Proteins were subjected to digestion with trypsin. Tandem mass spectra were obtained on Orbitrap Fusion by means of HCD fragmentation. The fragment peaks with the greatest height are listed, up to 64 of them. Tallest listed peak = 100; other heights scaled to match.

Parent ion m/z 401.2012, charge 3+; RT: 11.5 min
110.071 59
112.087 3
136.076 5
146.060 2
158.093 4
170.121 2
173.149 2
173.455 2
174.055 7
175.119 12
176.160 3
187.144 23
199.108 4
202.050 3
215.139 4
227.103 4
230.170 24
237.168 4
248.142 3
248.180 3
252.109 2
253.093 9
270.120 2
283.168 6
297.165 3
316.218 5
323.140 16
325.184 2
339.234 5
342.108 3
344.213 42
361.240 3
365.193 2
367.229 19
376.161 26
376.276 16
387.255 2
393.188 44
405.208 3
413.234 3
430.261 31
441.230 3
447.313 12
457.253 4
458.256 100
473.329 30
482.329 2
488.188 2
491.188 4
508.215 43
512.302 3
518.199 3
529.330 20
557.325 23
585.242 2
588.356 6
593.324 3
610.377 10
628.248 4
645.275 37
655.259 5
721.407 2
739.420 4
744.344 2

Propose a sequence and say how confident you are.
(tmt)-NNVHDW(diox)R
Chance of being right: 0.90
Not ruled out: none

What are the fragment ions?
{"y1": 175.119, "y2": 393.188, "y3": 508.215, "y4": 645.275, "y4++": 323.140, "y5": 744.344, "b1": 344.213, "b2": 458.256, "b3": 557.325, "b5++": 405.208, "y1-NH3": 158.093, "y2-NH3": 376.161, "y3-NH3": 491.188, "y4-NH3": 628.248, "b2-NH3": 441.230, "a1": 316.218, "a2": 430.261, "a3": 529.330, "internal HD": 253.093, "H immonium": 110.071, "R-NH3 immonium": 112.087, "cleaved tag": 230.170}

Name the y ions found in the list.
y1, y2, y3, y4 and y5.

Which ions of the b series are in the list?
b1, b2, b3 and b5.